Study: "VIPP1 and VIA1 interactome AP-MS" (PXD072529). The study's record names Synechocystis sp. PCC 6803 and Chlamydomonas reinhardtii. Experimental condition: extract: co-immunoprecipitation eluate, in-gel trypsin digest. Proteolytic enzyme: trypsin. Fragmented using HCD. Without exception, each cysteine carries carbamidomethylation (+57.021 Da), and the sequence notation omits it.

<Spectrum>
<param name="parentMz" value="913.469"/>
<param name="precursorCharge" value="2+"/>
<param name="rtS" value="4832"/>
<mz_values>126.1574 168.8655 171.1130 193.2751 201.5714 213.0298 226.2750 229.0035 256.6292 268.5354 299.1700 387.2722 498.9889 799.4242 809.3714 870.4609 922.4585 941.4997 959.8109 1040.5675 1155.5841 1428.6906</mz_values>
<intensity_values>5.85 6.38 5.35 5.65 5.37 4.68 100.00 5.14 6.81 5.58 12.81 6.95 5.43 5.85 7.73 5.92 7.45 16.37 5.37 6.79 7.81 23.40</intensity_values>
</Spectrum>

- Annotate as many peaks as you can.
  387.2722,y3
799.4242,y7
870.4609,y8
941.4997,y9
1040.5675,y10
1155.5841,y11
1428.6906,y14
171.1130,b2
299.1700,b3

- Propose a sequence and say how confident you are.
  GLQVSGEDVAAAEPDVLR
Certainty: 99%

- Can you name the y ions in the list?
  y3, y7, y8, y9, y10, y11 and y14.

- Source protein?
  Glutamyl-tRNA reductase binding protein (GluTRBP, E9N731, Chlamydomonas reinhardtii), residues 173 to 190.

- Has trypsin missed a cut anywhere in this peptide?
  None present.